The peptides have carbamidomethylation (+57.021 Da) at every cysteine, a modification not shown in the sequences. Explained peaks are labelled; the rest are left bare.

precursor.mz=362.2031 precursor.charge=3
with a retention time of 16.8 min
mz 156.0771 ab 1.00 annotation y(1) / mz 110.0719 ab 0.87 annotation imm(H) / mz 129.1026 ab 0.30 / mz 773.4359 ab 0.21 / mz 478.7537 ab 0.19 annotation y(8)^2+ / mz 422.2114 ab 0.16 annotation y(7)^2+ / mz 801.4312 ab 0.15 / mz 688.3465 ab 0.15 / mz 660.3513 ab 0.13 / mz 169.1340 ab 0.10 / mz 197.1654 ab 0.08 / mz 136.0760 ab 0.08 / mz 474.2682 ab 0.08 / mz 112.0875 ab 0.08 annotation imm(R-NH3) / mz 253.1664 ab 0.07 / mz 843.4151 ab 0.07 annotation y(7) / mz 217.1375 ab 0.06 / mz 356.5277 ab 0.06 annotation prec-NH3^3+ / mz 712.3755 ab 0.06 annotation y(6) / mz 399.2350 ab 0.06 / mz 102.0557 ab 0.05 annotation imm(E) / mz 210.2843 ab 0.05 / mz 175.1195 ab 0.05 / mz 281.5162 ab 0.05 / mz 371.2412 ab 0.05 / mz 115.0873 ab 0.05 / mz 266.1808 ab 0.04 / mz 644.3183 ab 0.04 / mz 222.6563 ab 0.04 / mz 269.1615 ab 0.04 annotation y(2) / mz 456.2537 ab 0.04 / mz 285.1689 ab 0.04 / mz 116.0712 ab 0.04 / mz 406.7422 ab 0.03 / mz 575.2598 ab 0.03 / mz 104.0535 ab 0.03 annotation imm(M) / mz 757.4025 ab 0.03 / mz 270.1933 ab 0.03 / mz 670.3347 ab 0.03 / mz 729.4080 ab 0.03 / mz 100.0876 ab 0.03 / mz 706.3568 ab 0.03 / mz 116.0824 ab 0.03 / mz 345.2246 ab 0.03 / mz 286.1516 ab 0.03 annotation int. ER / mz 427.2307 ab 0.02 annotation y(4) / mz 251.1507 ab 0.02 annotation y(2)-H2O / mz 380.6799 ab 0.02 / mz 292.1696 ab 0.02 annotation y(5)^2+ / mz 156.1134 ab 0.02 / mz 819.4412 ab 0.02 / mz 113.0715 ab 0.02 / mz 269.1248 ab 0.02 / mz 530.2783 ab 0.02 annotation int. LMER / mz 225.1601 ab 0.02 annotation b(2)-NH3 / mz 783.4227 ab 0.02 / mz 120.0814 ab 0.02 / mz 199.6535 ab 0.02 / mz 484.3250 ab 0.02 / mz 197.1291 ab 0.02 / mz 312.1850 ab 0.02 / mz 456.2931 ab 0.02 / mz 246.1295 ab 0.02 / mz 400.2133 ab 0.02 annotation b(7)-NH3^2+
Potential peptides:
  KLMERGTLH, probability 99%
Elemental formula: C46H81N15O13S
Theoretical neutral mass: 1083.5859 Da
Precursor error: +1.4 ppm
Intensity explained: 52%
Bonds covered: 7 of 8
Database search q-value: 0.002
Precursor neutral mass: 1083.587 Da
Order not fixed by the main ion series: G6-T7

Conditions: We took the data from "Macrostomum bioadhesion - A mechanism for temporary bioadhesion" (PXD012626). Sample origin: Macrostomum lignano. Recorded for this sample: strain: DV1; material: tail tissue; extract: deglycosylated. Cleaved with Lys-N. Mass spectrometer: Q Exactive. Fragmentation method: HCD.